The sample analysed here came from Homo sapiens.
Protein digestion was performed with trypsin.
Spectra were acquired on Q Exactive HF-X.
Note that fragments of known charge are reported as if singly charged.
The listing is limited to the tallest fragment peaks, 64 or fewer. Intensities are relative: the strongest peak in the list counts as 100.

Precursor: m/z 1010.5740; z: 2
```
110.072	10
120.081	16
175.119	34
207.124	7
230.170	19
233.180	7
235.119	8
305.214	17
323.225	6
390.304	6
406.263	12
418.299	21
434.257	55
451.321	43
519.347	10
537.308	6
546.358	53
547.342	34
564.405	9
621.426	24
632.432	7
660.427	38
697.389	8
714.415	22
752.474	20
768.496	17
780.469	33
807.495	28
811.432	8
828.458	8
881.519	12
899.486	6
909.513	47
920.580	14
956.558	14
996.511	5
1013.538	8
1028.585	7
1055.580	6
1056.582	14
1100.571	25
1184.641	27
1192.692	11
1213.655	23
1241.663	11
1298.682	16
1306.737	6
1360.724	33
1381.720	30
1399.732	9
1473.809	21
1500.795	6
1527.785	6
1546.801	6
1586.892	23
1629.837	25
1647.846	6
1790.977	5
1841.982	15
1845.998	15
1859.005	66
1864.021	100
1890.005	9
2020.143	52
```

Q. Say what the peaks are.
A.
mz,ion
175.119,y1 +R
714.415,y6
828.458,y7 +N
1013.538,y9 +NA
1100.571,y10 +S
1213.655,y11 +L
1360.724,y12 +F
1473.809,y13 +L
1586.892,y14 +L
434.257,b1 +[TMTpro]-E
547.342,b2 +L
660.427,b3 +L
807.495,b4 +F
920.580,b5 +L
1192.692,b8 +SNA
1306.737,b9 +N
697.389,y6-NH3
811.432,y7-NH3
996.511,y9-NH3
406.263,a1
519.347,a2
632.432,a3
2020.143,parent
120.081,immonium F
305.214,tag ion

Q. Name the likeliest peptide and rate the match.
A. [TMTpro]-ELLFLSNANPSLLER, probability 0.99